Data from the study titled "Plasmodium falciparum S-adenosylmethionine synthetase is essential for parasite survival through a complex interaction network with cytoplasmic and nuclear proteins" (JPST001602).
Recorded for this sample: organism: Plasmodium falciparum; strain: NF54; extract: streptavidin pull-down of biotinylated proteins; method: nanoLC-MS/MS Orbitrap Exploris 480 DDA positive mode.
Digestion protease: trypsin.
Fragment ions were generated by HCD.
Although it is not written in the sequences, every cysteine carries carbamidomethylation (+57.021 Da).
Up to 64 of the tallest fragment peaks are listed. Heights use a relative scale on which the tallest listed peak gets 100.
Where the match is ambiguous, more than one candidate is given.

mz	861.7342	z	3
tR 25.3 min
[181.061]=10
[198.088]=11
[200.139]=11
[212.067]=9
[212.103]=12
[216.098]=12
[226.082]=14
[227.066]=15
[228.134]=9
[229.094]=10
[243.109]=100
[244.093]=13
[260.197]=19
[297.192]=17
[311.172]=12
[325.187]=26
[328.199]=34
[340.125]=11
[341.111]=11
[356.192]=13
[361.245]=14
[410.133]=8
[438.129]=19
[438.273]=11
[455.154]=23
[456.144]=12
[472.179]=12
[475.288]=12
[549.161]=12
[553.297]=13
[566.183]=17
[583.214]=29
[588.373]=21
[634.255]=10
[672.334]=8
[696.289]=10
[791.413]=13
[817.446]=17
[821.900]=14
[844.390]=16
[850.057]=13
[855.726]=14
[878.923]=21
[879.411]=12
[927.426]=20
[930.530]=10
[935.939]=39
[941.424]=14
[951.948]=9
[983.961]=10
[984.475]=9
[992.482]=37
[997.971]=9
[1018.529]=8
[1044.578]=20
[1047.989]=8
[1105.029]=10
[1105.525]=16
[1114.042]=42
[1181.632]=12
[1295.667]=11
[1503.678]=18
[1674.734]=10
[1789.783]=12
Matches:
#1 QDNNQLNNSMENHNINDLNTLK | firm
Modifications: none
Elemental formula: C103H167N35O41S
Precursor error: +1.1 ppm
Observed mass: 2582.181 Da
Residues whose order the peaks leave open: Q1-D2, S9-E11, N16-D17, L21-K22
Ion assignments:
- 200.139: int(LN-CO)
- 216.098: a2+
- 226.082: b2-H2O+
- 227.066: b2-NH3+
- 228.134: int(LN)
- 229.094: int(NN)
- 243.109: int(NQ)
- 244.093: b2+
- 260.197: y2+
- 340.125: b3-H2O+
- 341.111: b3-NH3+
- 356.192: int(NQL)
- 361.245: y3+
- 455.154: b4-NH3+
- 472.179: b4+
- 475.288: y4+
- 583.214: b5-NH3+
- 588.373: y5+
- 696.289: b6-NH3+
- 817.446: y7+
- 821.900: y14++
- 855.726: parent-H2O+++
- 878.923: y15++
- 927.426: y16-NH3++
- 930.530: y8+
- 935.939: y16++
- 941.424: b8+
- 983.961: y17-NH3++
- 992.482: y17++
- 1044.578: y9+
- 1047.989: y18-NH3++
- 1105.029: y19-NH3++
- 1105.525: y19-NH3++ M+1
- 1181.632: y10+
- 1295.667: y11+